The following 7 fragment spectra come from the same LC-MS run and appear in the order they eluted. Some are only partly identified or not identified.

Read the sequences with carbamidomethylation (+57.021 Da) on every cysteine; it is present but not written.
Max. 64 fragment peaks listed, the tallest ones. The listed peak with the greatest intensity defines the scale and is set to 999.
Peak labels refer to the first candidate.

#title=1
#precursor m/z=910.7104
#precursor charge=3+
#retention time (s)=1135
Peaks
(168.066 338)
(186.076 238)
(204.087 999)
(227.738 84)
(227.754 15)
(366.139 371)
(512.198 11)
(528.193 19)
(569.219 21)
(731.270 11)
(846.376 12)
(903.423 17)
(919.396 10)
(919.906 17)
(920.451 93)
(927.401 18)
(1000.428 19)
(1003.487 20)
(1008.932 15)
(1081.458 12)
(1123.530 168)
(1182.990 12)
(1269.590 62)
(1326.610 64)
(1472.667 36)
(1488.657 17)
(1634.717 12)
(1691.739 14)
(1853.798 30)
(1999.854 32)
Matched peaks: nothing assigned
Candidate sequences: no confident match

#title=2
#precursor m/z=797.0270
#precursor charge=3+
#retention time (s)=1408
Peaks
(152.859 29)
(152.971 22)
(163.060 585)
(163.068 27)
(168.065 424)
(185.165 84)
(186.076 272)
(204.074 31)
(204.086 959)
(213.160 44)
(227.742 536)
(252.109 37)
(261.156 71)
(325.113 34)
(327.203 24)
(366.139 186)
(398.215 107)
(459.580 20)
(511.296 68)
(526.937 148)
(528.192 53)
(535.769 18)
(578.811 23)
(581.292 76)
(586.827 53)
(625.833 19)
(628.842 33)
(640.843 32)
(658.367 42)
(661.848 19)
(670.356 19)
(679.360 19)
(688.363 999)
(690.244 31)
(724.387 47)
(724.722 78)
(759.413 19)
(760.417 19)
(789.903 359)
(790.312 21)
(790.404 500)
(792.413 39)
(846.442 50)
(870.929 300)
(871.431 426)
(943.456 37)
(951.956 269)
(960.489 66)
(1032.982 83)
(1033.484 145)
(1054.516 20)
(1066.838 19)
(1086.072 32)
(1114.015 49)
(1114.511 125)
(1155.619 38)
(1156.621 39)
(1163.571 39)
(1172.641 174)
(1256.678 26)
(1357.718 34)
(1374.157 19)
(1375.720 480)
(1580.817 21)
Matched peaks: 261.156 [y2], 398.215 [y3], 511.296 [y4], 658.367 [y5], 759.413 [y6], 846.442 [y7], 960.489 [y8], 213.160 [b2], 327.203 [b3], 943.456 [y8-17], 185.165 [a2], 168.065 [HexNAc-2H2O oxonium], 186.076 [HexNAc-H2O oxonium], 204.086 [HexNAc oxonium], 366.139 [HexHexNAc oxonium], 526.937 [Y2^3], 528.192 [Hex2HexNAc oxonium], 586.827 [Y0^2], 688.363 [Y1^2], 789.903 [Y2^2], 870.929 [Y3^2], 951.956 [Y4^2], 1032.982 [Y5^2], 1172.641 [Y0], 1375.720 [Y1], 252.109 [internal-HN], 790.404 [Y2^2 13C], 871.431 [Y3^2 13C], 1033.484 [Y5^2 13C]
Candidate sequences:
1. LVN(+1216.42)STFLHNK (prob. 90%)

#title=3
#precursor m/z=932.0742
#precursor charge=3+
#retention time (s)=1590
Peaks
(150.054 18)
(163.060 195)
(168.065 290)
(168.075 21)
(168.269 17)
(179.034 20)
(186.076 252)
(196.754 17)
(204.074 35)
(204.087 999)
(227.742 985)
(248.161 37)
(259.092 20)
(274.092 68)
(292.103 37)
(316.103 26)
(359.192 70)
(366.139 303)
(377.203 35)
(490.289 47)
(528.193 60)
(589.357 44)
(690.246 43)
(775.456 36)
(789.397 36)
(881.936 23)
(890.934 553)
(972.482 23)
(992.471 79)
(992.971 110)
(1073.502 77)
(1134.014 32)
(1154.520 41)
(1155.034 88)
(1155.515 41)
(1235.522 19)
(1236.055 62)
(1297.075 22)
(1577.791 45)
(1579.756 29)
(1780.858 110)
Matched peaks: 248.161 [y2], 377.203 [y3], 490.289 [y4], 589.357 [y5], 775.456 [y7], 359.192 [y3-18], 168.065 [HexNAc-2H2O oxonium], 186.076 [HexNAc-H2O oxonium], 204.087 [HexNAc oxonium], 366.139 [HexHexNAc oxonium], 528.193 [Hex2HexNAc oxonium], 789.397 [Y0^2], 890.934 [Y1^2], 992.471 [Y2^2], 1073.502 [Y3^2], 1154.520 [Y4^2], 1577.791 [Y0], 1780.858 [Y1], 992.971 [Y2^2 13C]
Candidate sequences:
1. VGMDGTNQSVVIETK, glycosylated (about 1216 Da of glycan, composition uncertain) (prob. 90%)

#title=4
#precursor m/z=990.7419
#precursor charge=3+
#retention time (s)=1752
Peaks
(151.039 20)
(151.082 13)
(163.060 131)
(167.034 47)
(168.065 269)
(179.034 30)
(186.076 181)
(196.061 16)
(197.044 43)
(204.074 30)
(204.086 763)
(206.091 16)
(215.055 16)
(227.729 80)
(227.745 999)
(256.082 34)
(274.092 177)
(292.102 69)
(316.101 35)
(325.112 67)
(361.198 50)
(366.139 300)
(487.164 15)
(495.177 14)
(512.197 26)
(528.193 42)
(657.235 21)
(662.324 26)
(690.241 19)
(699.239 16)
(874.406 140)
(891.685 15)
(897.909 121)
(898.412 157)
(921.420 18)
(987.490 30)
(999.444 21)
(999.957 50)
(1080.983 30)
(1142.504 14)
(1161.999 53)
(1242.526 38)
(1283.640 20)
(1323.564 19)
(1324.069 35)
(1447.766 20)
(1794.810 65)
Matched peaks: 361.198 [y2], 662.324 [y5], 874.406 [y7], 987.490 [y8], 999.444 [b10-18], 168.065 [HexNAc-2H2O oxonium], 186.076 [HexNAc-H2O oxonium], 204.086 [HexNAc oxonium], 366.139 [HexHexNAc oxonium], 528.193 [Hex2HexNAc oxonium], 897.909 [Y1^2], 1242.526 [Y5^2], 1794.810 [Y1], 898.412 [Y1^2 13C]
Candidate sequences:
1. SSSNQTLPDSVDWR carrying about 1378 Da of N-glycan of unsettled composition (prob. 90%)

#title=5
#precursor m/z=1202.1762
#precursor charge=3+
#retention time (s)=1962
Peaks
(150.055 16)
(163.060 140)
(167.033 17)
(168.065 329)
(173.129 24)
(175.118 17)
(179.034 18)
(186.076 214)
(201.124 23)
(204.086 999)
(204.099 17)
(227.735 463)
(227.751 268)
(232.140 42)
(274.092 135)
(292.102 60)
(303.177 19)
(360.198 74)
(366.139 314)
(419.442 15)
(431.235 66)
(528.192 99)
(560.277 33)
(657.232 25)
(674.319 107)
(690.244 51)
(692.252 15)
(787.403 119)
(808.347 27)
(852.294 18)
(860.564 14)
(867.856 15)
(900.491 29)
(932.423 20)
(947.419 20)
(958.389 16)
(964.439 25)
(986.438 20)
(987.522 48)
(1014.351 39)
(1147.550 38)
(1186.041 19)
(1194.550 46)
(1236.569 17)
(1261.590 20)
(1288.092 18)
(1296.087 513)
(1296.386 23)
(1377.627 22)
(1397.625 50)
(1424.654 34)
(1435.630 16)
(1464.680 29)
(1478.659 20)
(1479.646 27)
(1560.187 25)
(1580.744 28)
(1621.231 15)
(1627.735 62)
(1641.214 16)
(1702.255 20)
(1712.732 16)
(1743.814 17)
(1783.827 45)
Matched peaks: 175.118 [y1], 232.140 [y2], 303.177 [y3], 360.198 [y4], 431.235 [y5], 560.277 [y6], 674.319 [y7], 787.403 [y8], 900.491 [y9], 987.522 [y10], 1147.550 [y11], 1261.590 [y12], 1424.654 [y13], 1580.744 [y15], 1743.814 [y16], 201.124 [b2], 808.347 [b7], 964.439 [b9], 947.419 [b9-17], 173.129 [a2], 168.065 [HexNAc-2H2O oxonium], 186.076 [HexNAc-H2O oxonium], 204.086 [HexNAc oxonium], 366.139 [HexHexNAc oxonium], 528.192 [Hex2HexNAc oxonium], 1194.550 [Y0^2], 1296.087 [Y1^2], 1397.625 [Y2^2], 1478.659 [Y3^2]
Candidate sequences:
1. SLSNENYGVYNCSIINEAGAGR with an N-glycan of about 1216 Da, composition not settled (prob. 90%)

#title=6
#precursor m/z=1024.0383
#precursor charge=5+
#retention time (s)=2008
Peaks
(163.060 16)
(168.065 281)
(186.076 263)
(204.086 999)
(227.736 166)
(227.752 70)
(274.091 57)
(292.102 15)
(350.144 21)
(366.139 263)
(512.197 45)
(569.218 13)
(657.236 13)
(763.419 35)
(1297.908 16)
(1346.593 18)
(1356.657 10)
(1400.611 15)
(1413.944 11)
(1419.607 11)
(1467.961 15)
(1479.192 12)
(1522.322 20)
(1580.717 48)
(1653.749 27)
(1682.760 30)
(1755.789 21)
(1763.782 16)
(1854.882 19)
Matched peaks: nothing assigned
Candidate sequences: unknown

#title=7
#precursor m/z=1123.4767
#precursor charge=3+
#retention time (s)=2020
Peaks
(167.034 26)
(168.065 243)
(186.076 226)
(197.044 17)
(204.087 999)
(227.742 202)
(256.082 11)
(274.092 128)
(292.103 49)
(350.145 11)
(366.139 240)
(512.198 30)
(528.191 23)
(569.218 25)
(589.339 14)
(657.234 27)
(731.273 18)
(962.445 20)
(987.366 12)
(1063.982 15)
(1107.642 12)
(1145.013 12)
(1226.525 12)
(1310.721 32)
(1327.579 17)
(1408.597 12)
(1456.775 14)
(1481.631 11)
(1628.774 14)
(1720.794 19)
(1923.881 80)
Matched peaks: nothing assigned
Candidate sequences: unassigned

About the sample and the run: Proteolytic enzyme: trypsin. Fragmentation: HCD.